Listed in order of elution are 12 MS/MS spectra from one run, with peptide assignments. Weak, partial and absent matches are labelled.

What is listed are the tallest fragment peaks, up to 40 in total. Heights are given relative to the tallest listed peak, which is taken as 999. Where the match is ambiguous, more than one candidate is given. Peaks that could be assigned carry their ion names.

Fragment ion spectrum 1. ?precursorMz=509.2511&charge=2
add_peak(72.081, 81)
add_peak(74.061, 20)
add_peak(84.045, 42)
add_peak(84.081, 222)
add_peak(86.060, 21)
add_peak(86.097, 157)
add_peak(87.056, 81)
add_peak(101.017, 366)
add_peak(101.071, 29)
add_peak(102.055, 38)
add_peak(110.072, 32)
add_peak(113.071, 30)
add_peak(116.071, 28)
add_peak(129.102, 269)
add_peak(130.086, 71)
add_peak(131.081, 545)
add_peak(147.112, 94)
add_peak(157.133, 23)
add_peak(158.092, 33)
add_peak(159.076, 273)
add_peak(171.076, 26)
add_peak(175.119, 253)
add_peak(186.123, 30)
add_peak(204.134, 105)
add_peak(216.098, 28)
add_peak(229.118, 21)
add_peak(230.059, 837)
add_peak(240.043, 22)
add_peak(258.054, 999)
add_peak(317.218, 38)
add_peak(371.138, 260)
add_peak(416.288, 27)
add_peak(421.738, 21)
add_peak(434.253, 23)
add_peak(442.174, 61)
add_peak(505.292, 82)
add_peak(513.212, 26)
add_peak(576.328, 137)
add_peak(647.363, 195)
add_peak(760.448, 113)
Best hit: unknown

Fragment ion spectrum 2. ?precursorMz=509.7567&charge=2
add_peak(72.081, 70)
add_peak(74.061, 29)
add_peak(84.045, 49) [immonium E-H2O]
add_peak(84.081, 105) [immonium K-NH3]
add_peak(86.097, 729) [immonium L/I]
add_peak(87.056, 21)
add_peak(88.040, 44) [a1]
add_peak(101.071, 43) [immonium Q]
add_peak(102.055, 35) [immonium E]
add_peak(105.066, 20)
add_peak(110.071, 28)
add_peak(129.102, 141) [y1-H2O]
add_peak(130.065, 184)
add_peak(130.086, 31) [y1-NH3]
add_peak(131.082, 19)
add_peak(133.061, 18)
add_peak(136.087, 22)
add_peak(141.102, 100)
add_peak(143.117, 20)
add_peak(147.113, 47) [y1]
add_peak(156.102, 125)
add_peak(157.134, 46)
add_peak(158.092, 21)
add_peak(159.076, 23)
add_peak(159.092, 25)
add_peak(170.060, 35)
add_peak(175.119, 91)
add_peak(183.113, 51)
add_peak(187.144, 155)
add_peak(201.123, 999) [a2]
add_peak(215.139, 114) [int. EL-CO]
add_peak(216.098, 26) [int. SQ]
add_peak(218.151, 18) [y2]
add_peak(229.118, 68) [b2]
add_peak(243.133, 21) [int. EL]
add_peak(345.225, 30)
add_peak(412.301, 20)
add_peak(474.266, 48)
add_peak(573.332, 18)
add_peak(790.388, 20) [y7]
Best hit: DISQDELAK, 15%; alternatively EVSQEAVEK, 10%

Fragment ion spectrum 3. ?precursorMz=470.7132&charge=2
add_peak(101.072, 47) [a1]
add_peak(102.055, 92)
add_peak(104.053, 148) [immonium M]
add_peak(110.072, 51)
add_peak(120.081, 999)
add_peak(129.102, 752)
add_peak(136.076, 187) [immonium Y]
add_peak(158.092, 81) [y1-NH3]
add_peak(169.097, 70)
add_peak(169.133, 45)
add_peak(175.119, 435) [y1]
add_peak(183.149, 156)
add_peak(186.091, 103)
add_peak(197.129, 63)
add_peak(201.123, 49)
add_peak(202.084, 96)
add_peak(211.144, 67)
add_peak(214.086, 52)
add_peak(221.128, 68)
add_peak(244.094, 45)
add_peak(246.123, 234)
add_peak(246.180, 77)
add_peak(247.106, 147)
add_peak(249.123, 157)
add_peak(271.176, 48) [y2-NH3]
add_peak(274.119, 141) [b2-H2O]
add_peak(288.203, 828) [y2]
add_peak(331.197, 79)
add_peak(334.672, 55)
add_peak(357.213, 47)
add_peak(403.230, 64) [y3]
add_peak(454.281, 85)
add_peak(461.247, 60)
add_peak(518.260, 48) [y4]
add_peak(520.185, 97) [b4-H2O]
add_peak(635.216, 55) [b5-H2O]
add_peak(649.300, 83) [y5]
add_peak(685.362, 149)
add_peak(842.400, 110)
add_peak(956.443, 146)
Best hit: QYMDDIR, 95%

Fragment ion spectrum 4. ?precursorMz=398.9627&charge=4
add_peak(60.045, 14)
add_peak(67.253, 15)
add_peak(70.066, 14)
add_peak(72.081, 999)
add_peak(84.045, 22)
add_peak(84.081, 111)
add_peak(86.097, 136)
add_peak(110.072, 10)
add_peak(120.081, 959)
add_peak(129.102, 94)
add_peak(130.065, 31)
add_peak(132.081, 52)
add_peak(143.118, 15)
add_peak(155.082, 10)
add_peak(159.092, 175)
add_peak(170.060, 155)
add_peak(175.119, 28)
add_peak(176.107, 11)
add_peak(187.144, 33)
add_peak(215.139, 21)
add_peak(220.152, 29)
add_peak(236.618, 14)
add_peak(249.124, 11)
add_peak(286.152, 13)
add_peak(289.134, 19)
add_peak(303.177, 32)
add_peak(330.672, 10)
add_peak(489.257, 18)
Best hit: no peptide assigned

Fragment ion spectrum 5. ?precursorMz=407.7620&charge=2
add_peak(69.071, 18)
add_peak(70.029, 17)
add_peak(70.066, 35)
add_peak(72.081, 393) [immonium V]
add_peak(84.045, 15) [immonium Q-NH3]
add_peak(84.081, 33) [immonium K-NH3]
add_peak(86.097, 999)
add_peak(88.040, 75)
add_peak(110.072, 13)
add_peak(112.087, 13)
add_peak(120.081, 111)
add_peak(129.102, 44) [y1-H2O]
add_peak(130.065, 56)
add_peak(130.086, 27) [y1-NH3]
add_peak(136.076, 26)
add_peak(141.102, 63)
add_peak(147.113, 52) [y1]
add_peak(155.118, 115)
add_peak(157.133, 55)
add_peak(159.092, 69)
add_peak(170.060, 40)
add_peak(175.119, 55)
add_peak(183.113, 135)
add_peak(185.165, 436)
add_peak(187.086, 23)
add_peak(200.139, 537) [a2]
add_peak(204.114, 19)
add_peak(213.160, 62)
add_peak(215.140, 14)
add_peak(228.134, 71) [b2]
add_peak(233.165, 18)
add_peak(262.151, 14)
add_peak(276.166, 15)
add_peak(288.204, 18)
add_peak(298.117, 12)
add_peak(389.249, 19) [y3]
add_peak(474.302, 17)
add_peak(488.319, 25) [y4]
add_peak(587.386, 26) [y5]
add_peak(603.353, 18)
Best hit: QVVVNKK, 35%; alternatively NIVVLTR, 25%

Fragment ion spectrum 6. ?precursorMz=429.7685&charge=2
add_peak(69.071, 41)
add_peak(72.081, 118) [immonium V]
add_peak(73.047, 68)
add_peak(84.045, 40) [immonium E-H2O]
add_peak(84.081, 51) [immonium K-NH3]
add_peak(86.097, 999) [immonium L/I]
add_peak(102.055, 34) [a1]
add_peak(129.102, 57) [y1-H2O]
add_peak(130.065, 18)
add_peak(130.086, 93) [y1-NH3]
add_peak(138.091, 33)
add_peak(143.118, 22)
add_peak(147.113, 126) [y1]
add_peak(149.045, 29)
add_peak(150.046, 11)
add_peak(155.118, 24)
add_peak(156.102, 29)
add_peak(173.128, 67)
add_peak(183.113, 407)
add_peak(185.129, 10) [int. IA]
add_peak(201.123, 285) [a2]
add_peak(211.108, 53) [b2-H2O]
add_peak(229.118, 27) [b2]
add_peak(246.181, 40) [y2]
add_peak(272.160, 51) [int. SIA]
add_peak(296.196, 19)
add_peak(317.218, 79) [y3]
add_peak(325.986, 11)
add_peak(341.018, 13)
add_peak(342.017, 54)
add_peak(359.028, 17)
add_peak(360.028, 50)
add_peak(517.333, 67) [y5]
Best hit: EVISIAVK, 80%

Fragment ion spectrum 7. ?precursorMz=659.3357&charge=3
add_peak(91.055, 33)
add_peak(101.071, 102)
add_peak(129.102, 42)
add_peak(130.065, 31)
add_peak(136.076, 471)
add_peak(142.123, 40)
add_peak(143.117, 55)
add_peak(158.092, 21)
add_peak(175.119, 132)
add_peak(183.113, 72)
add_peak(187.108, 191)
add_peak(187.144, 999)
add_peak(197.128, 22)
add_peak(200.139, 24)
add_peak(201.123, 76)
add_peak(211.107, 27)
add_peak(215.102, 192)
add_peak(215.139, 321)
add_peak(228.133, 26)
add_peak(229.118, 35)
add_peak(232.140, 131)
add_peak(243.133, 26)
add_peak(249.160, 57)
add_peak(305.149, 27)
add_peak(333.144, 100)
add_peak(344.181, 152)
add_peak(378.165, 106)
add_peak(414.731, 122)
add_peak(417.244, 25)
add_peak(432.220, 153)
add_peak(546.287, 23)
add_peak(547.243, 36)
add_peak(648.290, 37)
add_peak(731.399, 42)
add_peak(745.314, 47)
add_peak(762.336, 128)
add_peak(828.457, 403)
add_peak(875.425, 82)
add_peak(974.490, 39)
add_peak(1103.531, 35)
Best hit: unknown
A peptide near this m/z would explain some peaks: TIEVLNTDAEGR, charge 2, m/z 659.34; its peaks: y1 175.119, b2 215.139, y2 232.140, b3 344.181, y4 432.220, y6 648.290, y7 762.336, y8 875.425, y9 974.490, y10 1103.531

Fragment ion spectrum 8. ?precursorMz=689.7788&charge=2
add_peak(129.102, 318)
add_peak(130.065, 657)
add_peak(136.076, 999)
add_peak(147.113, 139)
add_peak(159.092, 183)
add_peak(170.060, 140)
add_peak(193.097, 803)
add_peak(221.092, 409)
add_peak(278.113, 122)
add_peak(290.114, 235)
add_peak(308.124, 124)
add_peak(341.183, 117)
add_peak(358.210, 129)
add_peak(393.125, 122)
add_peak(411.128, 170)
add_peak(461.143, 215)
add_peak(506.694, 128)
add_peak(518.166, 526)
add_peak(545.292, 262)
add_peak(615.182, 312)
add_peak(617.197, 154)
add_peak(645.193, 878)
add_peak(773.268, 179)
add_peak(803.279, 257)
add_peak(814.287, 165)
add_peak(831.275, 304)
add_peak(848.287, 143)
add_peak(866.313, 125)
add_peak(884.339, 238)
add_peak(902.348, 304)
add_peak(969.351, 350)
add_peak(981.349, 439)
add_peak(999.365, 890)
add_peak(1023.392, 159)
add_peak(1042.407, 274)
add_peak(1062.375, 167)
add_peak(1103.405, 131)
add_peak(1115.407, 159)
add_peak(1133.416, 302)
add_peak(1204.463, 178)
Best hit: none found

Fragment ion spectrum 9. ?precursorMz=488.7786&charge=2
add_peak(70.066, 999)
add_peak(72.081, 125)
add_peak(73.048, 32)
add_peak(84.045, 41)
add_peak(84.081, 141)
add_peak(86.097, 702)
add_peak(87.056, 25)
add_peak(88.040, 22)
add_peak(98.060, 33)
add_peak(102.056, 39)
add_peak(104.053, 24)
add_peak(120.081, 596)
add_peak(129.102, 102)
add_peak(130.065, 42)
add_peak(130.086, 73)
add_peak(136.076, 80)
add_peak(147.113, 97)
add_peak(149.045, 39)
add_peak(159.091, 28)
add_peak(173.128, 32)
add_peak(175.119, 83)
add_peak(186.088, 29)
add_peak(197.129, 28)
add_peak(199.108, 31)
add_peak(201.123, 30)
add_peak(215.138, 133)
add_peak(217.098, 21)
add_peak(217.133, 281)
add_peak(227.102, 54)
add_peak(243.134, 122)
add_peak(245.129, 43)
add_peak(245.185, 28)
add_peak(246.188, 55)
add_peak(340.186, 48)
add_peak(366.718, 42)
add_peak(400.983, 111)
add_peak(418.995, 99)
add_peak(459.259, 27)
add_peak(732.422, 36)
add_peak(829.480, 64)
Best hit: unknown

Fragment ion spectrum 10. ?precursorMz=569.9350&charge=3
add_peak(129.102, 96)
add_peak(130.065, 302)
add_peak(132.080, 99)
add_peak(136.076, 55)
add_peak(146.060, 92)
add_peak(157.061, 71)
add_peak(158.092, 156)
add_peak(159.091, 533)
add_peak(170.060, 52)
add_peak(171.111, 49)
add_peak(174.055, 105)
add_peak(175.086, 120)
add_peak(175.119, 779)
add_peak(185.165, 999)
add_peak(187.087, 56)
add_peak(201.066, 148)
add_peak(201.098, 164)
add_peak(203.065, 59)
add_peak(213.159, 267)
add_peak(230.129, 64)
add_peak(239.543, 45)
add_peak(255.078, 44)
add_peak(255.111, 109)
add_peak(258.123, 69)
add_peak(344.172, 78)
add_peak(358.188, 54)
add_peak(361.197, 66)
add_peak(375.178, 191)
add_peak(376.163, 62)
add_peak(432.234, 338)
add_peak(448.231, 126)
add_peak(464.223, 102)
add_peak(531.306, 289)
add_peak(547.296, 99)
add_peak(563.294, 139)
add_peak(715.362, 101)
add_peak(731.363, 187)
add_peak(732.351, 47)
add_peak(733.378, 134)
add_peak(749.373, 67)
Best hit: unknown

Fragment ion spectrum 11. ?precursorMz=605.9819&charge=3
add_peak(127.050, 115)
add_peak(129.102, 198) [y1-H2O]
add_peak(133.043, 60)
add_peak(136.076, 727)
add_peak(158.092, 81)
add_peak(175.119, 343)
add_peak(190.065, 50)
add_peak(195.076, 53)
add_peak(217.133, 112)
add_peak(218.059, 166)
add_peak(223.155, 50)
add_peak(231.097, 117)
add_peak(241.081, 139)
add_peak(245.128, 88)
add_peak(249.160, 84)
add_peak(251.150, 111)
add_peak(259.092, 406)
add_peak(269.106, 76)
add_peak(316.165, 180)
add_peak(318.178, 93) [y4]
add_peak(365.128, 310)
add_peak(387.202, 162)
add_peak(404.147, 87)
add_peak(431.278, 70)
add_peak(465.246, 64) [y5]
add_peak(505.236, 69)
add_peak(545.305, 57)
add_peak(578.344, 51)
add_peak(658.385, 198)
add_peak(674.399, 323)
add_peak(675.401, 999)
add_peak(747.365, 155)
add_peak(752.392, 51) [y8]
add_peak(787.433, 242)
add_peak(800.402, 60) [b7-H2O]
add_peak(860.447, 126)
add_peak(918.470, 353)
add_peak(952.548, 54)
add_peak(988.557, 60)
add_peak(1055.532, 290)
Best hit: IRNEFGTVFSSLFGGGK, 60%

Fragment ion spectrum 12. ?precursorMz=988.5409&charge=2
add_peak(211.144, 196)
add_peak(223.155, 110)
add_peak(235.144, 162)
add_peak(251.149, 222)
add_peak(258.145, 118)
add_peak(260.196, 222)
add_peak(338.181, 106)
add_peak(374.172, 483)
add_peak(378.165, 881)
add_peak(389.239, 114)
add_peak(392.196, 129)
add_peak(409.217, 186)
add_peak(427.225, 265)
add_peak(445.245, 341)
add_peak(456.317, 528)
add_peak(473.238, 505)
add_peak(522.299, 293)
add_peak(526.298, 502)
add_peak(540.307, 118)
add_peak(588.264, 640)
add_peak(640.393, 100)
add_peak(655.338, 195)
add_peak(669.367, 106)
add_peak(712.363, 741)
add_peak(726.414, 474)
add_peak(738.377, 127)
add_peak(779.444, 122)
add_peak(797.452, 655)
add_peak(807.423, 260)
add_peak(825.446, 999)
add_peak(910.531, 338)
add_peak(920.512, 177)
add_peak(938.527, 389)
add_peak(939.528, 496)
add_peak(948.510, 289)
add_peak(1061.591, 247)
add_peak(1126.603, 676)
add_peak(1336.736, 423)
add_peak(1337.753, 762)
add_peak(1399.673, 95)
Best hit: unknown

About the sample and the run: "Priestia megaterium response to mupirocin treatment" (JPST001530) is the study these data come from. Sample species: Priestia megaterium NBRC 15308 = ATCC 14581. Sample details: strain: NBRC 15308 (ATCC 14581). Enzyme used for proteolysis: trypsin. Instrument used: Q Exactive.